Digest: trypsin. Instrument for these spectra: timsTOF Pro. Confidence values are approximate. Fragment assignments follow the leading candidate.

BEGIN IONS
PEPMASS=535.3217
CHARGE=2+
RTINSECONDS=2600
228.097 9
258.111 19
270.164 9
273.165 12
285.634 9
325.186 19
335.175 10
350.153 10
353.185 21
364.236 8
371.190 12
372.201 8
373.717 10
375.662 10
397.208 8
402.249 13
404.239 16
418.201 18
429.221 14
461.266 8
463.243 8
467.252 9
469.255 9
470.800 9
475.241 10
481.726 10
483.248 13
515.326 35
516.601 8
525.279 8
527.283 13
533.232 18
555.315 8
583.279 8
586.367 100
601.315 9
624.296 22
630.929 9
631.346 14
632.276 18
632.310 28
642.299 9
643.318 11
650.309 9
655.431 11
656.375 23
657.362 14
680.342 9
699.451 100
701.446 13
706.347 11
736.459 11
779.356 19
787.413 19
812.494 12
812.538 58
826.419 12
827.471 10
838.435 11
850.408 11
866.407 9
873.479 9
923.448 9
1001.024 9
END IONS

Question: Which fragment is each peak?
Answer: y3 +INR 402.249 | y4 +L 515.326 | y5 +A 586.367 | y6 +I 699.451 | y7 +I 812.538 | y8^2 +Q 470.800 | b2 +EQ 258.111 | b3 +I 371.190 | b5 +IA 555.315 | b3-18 353.185 | b4-17 467.252

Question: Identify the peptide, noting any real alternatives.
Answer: EQIIALINR (confidence 0.99)

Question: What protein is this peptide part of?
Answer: UPF0597 protein FSA04_21855 (FSA04_21855, A0A5C6KTV3), residues 8 to 16 (shared; other genes: 1).

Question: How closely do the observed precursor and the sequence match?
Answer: Referenced to the computed m/z of 535.3218, the error is -0.3 ppm.

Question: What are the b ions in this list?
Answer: b2, b3 and b5.

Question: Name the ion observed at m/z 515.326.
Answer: It is y4 at m/z 515.326: the last 4 residues (LINR), charge 1+.